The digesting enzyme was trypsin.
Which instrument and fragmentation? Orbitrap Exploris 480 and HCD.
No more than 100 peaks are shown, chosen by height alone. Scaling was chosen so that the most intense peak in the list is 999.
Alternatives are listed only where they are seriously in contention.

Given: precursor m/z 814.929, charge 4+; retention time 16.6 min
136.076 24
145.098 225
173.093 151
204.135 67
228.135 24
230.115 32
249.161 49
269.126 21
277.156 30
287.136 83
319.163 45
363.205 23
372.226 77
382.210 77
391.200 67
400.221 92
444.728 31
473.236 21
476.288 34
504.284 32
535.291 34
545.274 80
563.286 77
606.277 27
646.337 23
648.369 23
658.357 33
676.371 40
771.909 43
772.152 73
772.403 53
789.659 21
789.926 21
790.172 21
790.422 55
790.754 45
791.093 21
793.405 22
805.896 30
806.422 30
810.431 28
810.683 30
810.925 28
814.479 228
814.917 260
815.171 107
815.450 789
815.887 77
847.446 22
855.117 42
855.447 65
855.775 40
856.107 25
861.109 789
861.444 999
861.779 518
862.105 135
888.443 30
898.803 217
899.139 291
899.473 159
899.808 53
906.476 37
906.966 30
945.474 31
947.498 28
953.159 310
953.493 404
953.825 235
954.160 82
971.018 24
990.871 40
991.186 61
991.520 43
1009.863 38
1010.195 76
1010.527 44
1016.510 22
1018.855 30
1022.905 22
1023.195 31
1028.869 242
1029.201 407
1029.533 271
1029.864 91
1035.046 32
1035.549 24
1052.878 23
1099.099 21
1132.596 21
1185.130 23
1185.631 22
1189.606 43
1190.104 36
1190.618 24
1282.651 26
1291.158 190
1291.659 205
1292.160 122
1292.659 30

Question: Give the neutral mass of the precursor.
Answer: 3255.687 Da; that is (m/z − 1.00728) times 4.

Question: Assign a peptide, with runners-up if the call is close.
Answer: TAGGLYIPDTAKEKPSRGEVVAAGPGKTADDGK (prob. 0.99)

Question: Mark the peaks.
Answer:
- y26+++ isotope, 861.444
- y26+++, 861.109
- y26+++ 2nd isotope, 861.779
- y31+++ isotope, 1029.201
- y28+++ isotope, 953.493
- y28+++, 953.159
- y27+++ isotope, 899.139
- y31+++ 2nd isotope, 1029.533
- y31+++, 1028.869
- y28+++ 2nd isotope, 953.825
- a2, 145.098
- y27+++, 898.803
- y26++ isotope, 1291.659
- y26++, 1291.158
- y27+++ 2nd isotope, 899.473
- b2, 173.093
- y26++ 2nd isotope, 1292.160
- b5, 400.221
- y31+++ 3rd isotope, 1029.864
- b4, 287.136
- y28+++ 3rd isotope, 954.160
- b6-H2O, 545.274
- b5-H2O, 382.210
- a5, 372.226
- b6, 563.286
- y30+++ isotope, 1010.195
- y2, 204.135
- GGLY internal, 391.200
- b24+++, 790.422
- y27+++ 3rd isotope, 899.808
- LY-CO internal, 249.161
- b24+++ isotope, 790.754
- y3, 319.163
- y30+++ 2nd isotope, 1010.527
- b15++, 771.909
- y29+++, 990.871
- b7, 676.371
- y30+++, 1009.863
- y19++, 906.476
- a6, 535.291
- b7-H2O, 658.357
- y21++, 1035.046
- b3, 230.115
- y10, 945.474
- y9++, 444.728
- y26++ 3rd isotope, 1292.659
- b16-H2O++, 806.422
- b9, 888.443
- y17-NH3++, 805.896
- p-NH3++++, 810.683
- LY internal, 277.156
- p-H2O++++, 810.431
- y6, 606.277
- y26-NH3++, 1282.651
- Y immonium, 136.076
- y21++ isotope, 1035.549
- GGL internal, 228.135
- b24++, 1185.130
- b24++ isotope, 1185.631
- y11, 1016.510
- b4-H2O, 269.126
- y10++, 473.236
- y22++, 1099.099
- b24+++ 2nd isotope, 791.093

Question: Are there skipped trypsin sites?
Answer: 3 missed, following K12, R17 and K27.

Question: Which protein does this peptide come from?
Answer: Co-chaperonin GroES (groES, Q72AL5, Nitratidesulfovibrio vulgaris), residues 21 to 53.

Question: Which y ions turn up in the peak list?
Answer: y2, y3, y6, y9, y10, y11, y19, y21, y22, y26, y27, y28, y29, y30 and y31.